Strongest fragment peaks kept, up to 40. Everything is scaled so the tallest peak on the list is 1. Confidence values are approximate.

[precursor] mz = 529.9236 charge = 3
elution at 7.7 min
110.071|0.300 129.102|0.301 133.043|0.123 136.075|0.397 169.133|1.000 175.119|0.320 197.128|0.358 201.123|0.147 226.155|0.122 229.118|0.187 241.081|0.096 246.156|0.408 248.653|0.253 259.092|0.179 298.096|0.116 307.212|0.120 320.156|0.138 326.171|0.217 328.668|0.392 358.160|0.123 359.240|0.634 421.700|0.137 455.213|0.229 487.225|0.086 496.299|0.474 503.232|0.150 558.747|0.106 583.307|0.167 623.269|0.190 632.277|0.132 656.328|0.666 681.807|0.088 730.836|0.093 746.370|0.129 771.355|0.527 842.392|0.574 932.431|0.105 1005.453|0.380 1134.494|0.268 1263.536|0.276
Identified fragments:
y6 842.392
y6^2+ 421.700
y8^2+ +HH 558.747
y11^3+ +M[Oxidation]PV 487.225
b6 746.370
y1-H2O 129.102
imm H 110.071
imm C(cam) 133.043
Top hit: KM[Oxidation]PVHHFC[Carbamidomethyl]MEKK 55%
Precursor neutral mass: 1586.749 Da

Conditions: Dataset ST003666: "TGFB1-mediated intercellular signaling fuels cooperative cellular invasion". Sample organism: Homo sapiens. Experimental condition: material: conditioned medium; strain: leader subpopulation. Digestion: trypsin. The fragmentation method was HCD, and the measurements were made on Thermo Orbitrap Fusion Lumos Tribrid.